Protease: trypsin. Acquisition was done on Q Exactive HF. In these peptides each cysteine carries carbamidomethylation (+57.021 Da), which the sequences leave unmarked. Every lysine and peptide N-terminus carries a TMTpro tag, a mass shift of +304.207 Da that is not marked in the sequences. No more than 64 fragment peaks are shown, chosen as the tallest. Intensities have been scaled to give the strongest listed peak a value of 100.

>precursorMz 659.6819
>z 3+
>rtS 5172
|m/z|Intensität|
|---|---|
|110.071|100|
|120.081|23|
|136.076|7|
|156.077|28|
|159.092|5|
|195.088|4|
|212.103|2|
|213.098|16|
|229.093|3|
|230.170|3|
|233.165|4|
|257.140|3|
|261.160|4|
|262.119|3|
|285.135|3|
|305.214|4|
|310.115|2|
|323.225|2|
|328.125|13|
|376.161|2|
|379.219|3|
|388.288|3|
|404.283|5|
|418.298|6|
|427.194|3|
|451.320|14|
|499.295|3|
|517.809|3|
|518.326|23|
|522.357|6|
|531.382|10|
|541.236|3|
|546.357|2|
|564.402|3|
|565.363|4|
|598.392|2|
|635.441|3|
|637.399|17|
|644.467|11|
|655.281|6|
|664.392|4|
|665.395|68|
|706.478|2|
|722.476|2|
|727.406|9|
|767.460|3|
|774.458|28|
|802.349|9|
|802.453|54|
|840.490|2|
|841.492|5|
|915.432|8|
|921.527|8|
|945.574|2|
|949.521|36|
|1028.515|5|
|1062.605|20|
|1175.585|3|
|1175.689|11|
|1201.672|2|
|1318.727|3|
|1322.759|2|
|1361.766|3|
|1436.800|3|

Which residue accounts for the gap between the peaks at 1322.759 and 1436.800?
The gap comes to 114.041. The residue that fits is asparagine (N), residue mass 114.043.

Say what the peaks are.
{"156.077": "y1", "213.098": "y2", "328.125": "y3", "427.194": "y4", "541.236": "y5", "655.281": "y6", "802.349": "y7", "915.432": "y8", "1028.515": "y9", "1175.585": "y10", "404.283": "b1", "518.326": "b2", "665.395": "b3", "802.453": "b4", "949.521": "b5", "1062.605": "b6", "1175.689": "b7", "1322.759": "b8", "1436.800": "b9", "195.088": "y2-H2O", "310.115": "y3-H2O", "262.119": "y5-H2O++", "637.399": "a3", "774.458": "a4", "921.527": "a5", "229.093": "int. NN", "233.165": "int. FI-CO", "257.140": "int. FH-CO", "261.160": "int. FI", "285.135": "int. FH", "376.161": "int. FNN", "110.071": "imm. H", "120.081": "imm. F", "305.214": "cleaved tag"}

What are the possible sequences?
  VNFHFILFNNVDGH, very high, 99%

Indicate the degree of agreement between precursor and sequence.
Calc. m/z 659.6816, error +0.5 ppm.

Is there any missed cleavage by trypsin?
None.